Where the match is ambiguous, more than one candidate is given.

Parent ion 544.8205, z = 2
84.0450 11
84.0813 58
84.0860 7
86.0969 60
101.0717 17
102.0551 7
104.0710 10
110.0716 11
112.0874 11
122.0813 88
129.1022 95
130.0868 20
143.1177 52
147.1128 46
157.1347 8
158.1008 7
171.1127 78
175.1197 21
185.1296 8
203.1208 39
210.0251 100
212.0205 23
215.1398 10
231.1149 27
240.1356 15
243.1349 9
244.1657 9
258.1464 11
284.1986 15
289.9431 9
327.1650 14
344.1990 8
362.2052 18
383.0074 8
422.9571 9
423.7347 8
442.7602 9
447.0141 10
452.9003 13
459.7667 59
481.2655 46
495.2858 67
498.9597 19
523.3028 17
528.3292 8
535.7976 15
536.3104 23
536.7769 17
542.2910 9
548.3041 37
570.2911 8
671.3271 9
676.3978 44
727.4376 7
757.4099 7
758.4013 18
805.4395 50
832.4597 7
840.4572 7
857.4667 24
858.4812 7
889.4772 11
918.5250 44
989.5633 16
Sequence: VALEKSVSQK - 99%
Mods: none | Theoretical neutral mass: 1087.6237 Da | Precursor mass error: +2.5 ppm | Share of listed intensity explained: 56% | Bond coverage: 7 of 9
Interpreted peaks: 84.0450: imm(E-H2O), 84.0813: imm(K-NH3), 86.0969: imm(L/I), 101.0717: imm(Q), 102.0551: imm(E), 129.1022: y1-H2O, 130.0868: y1-NH3, 143.1177: a2, 147.1128: y1, 157.1347: internal AL-CO, 171.1127: b2, 185.1296: internal AL, 215.1398: internal LE-CO, 243.1349: internal LE, 258.1464: y2-NH3, 284.1986: b3, 362.2052: y3, 459.7667: y8++, 495.2858: y9++, 536.3104: parent-NH3++, 548.3041: y5, 676.3978: y6, 727.4376: b7, 805.4395: y7, 918.5250: y8, 989.5633: y9

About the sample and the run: Organisms in this study: Homo sapiens and Mus musculus. Digested with trypsin. Acquisition instrument: Q Exactive.